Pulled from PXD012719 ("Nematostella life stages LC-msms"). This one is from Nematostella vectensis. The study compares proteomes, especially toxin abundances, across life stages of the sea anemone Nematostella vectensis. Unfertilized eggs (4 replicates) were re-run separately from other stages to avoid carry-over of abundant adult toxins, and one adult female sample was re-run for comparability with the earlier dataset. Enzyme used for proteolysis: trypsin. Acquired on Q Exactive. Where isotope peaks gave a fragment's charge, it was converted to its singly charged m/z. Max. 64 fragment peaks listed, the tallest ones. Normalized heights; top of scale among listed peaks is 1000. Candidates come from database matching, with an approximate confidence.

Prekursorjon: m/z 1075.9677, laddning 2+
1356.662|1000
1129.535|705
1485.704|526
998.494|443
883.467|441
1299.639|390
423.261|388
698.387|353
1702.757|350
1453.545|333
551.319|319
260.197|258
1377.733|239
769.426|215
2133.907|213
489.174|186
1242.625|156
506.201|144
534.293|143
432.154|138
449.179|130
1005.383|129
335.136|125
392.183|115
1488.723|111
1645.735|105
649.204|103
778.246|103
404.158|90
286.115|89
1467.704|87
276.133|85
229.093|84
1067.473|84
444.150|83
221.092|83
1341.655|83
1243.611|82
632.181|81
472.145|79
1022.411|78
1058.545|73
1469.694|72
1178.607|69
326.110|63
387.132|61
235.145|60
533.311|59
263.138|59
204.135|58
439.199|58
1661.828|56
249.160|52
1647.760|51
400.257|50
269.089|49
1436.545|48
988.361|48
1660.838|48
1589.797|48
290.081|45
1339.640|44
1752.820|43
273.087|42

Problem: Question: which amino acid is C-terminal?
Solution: K = lysine.

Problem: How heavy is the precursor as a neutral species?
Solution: 2149.921 Da, where the mass equals 2 times (m/z − 1.00728).

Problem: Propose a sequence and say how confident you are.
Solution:
1) YGNNGC(cam)EGGLMDNAFQYIK [very high, 99%]

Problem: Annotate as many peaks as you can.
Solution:
- 260.20: y2 +IK
- 423.26: y3 +Y
- 551.32: y4 +Q
- 698.39: y5 +F
- 769.43: y6 +A
- 883.47: y7 +N
- 998.49: y8 +D
- 1129.54: y9 +M
- 1242.63: y10 +L
- 1299.64: y11 +G
- 1356.66: y12 +G
- 1485.70: y13 +E
- 1645.74: y14 +C(cam)
- 1702.76: y15 +G
- 221.09: b2 +YG
- 335.14: b3 +N
- 449.18: b4 +N
- 506.20: b5 +G
- 1453.55: b14
- 533.31: y4-H2O
- 534.29: y4-NH3
- 1339.64: y12-NH3
- 1467.70: y13-H2O
- 432.15: b4-NH3
- 489.17: b5-NH3
- 649.20: b6-NH3
- 778.25: b7-NH3
- 1005.38: b10-NH3
- 229.09: internal-NN
- 276.13: internal-FQ
- 286.12: internal-GNN
- 290.08: internal-C(cam)E
- 439.20: internal-FQY

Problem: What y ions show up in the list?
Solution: y2, y3, y4, y5, y6, y7, y8, y9, y10, y11, y12, y13, y14 and y15.

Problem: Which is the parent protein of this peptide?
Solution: Cathepsin L (NEMVEDRAFT_v1g181181, A7RRL9), residues 174 to 192.